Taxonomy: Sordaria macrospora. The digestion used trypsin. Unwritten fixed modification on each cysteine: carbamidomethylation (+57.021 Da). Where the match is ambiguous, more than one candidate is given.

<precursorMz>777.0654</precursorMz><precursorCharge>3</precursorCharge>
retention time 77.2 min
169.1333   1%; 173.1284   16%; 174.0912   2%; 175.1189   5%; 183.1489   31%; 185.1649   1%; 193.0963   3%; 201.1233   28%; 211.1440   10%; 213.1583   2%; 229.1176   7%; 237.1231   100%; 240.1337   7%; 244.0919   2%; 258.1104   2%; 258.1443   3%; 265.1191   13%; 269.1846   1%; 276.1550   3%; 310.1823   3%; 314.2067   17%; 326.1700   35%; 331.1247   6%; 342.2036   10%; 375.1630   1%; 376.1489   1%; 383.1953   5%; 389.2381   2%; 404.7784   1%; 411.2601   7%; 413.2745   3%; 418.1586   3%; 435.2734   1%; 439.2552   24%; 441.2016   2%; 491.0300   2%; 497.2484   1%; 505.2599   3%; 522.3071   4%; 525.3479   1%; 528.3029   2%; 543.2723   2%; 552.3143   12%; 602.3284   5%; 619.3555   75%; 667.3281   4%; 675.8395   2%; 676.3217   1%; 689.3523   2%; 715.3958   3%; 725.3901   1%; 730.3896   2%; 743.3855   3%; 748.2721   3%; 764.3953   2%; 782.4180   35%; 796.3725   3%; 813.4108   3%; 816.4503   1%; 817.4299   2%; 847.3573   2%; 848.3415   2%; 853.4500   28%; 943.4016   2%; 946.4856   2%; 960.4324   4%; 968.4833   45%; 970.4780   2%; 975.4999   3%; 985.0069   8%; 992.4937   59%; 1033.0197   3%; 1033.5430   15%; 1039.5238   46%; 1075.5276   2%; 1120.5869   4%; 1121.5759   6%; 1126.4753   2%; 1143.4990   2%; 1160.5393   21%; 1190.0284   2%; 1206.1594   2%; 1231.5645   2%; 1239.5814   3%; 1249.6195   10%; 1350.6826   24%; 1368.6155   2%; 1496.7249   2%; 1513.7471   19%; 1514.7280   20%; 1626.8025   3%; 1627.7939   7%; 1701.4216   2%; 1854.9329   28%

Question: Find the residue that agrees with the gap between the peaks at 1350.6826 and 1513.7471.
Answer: The residue mass of tyrosine (Y) is 163.0633, which matches the gap of 163.0645.

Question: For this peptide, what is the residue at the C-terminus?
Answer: K, that is, lysine.

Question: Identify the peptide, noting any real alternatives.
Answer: TYPIDILYTEKPVEDYLEK (0.99)

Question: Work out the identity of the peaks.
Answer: a2 (237.1231) | y2-H2O (258.1443) | b2 (265.1191) | y2 (276.1550) | int. PID (326.1700) | int. IDI (342.2036) | y3 (389.2381) | int. PIDI (439.2552) | y5 (667.3281) | y11^2 (675.8395) | y18^3 (743.3855) | y6 (796.3725) | b7 (816.4503) | y16-H2O^2 (975.4999) | y8 (992.4937) | y9 (1120.5869) | y10 (1249.6195) | y11 (1350.6826) | y12-NH3 (1496.7249) | y12 (1513.7471) | y15 (1854.9329)